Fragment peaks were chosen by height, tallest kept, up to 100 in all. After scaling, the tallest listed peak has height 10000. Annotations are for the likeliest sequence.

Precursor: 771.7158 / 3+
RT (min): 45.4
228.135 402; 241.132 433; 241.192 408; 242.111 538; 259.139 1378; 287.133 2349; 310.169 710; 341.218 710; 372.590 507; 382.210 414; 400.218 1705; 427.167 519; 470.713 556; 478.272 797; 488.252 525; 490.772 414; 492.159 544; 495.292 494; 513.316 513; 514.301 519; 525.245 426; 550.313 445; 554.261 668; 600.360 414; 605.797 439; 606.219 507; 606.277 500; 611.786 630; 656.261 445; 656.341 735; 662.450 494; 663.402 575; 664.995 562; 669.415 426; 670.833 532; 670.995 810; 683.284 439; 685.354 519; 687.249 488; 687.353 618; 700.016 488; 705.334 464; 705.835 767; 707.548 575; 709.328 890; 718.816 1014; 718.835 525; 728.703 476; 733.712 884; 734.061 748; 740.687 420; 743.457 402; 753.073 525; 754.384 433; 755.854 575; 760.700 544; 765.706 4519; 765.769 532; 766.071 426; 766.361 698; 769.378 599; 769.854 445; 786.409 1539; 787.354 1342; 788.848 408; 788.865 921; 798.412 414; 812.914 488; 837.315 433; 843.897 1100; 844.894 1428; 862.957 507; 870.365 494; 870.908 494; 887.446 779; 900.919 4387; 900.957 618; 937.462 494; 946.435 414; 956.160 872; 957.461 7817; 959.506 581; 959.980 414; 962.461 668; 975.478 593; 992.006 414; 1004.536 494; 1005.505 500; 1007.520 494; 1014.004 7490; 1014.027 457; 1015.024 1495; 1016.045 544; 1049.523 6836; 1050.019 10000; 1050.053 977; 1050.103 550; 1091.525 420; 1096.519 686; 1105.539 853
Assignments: y5 = 685.35, y6 = 786.41, y7 = 887.45, y13++ = 718.82, y14++ = 787.35, y15++ = 843.90, y16++ = 900.92, y17++ = 957.46, y18++ = 1014.00, y19++ = 1049.52, y19+++ = 700.02, b3 = 287.13, b4 = 400.22, y4-H2O = 554.26, y6-NH3 = 769.38, y18-NH3++ = 1005.51, y20-NH3++ = 1091.53, b4-H2O = 382.21, b5-H2O = 495.29, b14-NH3++ = 705.33, b15-NH3++ = 755.85, a3 = 259.14, prec-H2O+++ = 765.71, int. IN = 228.14, int. IIN = 341.22, b14-NH3++ M+1 = 705.84, y19++ M+1 = 1050.02
Peptide: NTAIINIHAGSC[Carbamidomethyl]SSTTIFDYK
Estimated probability: 0.99
Other contenders: none found
Calculated monoisotopic mass: 2312.1107 Da; Error: +6.4 ppm

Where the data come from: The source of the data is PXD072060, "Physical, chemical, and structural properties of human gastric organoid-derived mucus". Species listed for the study: Homo sapiens and Sus scrofa domesticus. Protease: trypsin. Measurements were performed with Bruker Daltonics timsTOF series as the instrument.